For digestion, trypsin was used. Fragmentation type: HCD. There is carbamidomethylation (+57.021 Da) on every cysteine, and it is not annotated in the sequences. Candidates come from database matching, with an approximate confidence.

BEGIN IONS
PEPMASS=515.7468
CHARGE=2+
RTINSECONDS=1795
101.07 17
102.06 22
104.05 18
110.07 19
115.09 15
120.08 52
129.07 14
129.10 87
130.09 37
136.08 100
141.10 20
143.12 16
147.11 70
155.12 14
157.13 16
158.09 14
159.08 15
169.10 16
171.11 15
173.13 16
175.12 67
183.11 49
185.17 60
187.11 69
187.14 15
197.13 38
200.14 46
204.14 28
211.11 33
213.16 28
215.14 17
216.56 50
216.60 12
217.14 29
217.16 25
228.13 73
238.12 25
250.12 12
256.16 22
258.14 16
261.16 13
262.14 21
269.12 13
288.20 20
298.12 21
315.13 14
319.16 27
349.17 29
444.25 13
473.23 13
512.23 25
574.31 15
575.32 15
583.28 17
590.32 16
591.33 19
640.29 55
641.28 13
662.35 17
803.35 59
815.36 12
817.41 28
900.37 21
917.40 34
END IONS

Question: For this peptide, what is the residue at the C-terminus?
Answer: Lysine, i.e. K.

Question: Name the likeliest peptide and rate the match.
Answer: INYGAYSDK [near certain]

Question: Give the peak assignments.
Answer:
- y1-18, 129.10
- y1-17, 130.09
- imm(Y), 136.08
- y1, 147.11
- a2, 200.14
- b2-17, 211.11
- b2, 228.13
- y2, 262.14
- y3, 349.17
- y4, 512.23
- y5, 583.28
- y6, 640.29
- y7, 803.35
- y8-17, 900.37
- y8, 917.40

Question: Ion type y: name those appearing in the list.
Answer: y1, y2, y3, y4, y5, y6, y7 and y8.